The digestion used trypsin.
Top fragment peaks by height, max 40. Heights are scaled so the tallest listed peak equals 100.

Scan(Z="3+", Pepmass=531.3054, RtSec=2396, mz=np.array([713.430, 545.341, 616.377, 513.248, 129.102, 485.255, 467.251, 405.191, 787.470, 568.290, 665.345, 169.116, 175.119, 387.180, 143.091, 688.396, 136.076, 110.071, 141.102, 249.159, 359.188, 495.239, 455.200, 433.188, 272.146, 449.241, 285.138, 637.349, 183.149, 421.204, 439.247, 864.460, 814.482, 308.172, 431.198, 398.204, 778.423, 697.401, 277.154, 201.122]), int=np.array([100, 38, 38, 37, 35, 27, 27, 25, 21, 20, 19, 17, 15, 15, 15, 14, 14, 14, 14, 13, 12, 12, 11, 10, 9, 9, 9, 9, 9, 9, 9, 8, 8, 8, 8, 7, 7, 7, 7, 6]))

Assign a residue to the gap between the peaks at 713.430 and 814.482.
A residue mass of 101.048, that of threonine (T), matches the observed gap of 101.052.

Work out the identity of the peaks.
175.119	y1+
545.341	y5+
616.377	y6+
713.430	y7+
814.482	y8+
308.172	b3+
568.290	b5+
665.345	b6+
778.423	b7+
637.349	a6+
495.239	internal-HM[+15.9949]LP
110.071	imm H

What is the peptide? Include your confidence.
GIHM[+15.9949]LPLTPASGLIR
Confidence in the match: near certain